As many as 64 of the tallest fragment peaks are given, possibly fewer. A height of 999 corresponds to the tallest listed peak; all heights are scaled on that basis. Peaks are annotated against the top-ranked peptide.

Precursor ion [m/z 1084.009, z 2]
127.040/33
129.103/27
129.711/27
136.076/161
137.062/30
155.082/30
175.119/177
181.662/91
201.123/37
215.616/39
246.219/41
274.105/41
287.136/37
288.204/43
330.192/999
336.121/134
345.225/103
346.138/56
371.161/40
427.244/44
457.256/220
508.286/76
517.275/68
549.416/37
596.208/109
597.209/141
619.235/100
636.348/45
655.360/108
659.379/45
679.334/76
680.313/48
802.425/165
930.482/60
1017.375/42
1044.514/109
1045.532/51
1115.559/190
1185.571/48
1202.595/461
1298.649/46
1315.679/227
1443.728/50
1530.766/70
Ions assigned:
175.119: y1 +R
288.204: y2 +L
345.225: y3 +G
508.286: y4 +Y
655.360: y5 +F
802.425: y6 +F
930.482: y7 +Q
1044.514: y8 +N
1115.559: y9 +A
1202.595: y10 +S
1315.679: y11 +L
1443.728: y12 +Q
1530.766: y13 +S
1185.571: y10-NH3
1298.649: y11-NH3
346.138: b3-H2O
619.235: b6-H2O
201.123: internal LS
274.105: internal GDT
336.121: internal YGD
136.076: imm Y
Peptide: EAYGDTSQLSANQFFYGLR
Confidence: 99%
Mods: none
Formula: C97H139N25O32
Monoisotopic mass: 2166.0018 Da
Matched intensity: 51%
Protein: Pyruvate carboxylase (pca, I6YEU0)
Residues: 975-993
Species: Mycobacterium tuberculosis
Neutral mass: 2166.003 Da
Residues the ladder does not order: E1-T6

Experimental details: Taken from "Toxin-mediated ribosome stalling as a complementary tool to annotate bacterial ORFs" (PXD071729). Source organism: Mycobacterium tuberculosis H37Rv. The peptides result from digestion with trypsin. MS instrument: Orbitrap Eclipse.